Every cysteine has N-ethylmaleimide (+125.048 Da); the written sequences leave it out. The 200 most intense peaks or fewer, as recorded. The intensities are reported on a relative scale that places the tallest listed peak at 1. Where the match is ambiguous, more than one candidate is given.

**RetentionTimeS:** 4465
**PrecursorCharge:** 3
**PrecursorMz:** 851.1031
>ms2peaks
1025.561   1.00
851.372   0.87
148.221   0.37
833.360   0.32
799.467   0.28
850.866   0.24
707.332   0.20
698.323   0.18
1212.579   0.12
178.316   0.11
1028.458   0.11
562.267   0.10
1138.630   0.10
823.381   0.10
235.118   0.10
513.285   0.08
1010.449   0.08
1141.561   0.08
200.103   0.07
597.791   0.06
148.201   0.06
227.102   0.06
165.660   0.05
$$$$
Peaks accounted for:
- 1025.56: y10
- 799.47: y8
- 707.33: b15²⁺
- 698.32: b15-H2O²⁺
- 1212.58: b13
- 1028.46: b11
- 562.27: b12-H2O²⁺
- 1138.63: y11
- 513.29: y10²⁺
- 1010.45: b11-H2O
- 597.79: b13-H2O²⁺
- 227.10: int PE
Sequence: AFGMHGPATASLANSLPEPSLGNIAK
Conf.: weak, 60%
Alternatives: none close
Observed mass: 2550.287 Da

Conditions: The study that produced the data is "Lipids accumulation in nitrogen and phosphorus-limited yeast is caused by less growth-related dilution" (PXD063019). The study covers Yarrowia lipolytica and Rhodotorula toruloides. Protease: trypsin. Precursors were fragmented using HCD.